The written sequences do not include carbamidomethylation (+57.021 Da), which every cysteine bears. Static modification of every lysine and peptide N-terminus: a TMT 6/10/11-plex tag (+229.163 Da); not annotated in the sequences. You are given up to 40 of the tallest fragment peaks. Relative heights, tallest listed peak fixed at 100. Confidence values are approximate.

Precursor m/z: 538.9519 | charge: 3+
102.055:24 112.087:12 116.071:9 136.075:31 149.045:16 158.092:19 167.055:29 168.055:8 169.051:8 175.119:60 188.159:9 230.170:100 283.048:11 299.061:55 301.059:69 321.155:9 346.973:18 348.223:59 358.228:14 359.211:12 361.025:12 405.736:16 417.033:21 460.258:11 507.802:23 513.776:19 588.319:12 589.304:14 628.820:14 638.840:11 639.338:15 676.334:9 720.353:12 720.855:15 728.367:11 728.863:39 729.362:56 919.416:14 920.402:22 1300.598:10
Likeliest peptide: Q[+0.9840]TESEDKYR
Confidence in the match: 99%
Elemental formula: C63[13C]8H113N15[15N]2O25
Precursor mass error: +2.2 ppm
Backbone bonds with an ion: 8 of 8
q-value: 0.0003
Fragment assignments: y1 (175.119) | y3²⁺ (348.223) | y4²⁺ (405.736) | y6²⁺ (513.776) | y8²⁺ (628.820) | b1 (359.211) | b2 (460.258) | b3 (589.304) | b4 (676.334) | b6 (920.402) | b7²⁺ (639.338) | b8²⁺ (720.855) | y1-NH3 (158.092) | y2-NH3 (321.155) | Imm-E (102.055) | Imm-R-NH3 (112.087) | Imm-Y (136.075) | cleaved tag (230.170)

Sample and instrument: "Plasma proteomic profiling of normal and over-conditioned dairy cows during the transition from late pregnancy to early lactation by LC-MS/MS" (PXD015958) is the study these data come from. The sample under study is from Bos taurus. The study asks how the plasma proteome of dairy cows changes during the transition from late pregnancy to early lactation, and whether it differs between over-conditioned (high body condition score) and normal cows. Plasma from 5 cows per group at days -49, +7 and +21 relative to calving was measured by TMT 10plex quantitative proteomics, with a pooled internal standard in each plex. Recorded for this sample: strain: Holstein; material: blood plasma. The sample was digested using trypsin. Measurements were performed with Q Exactive Plus as the instrument.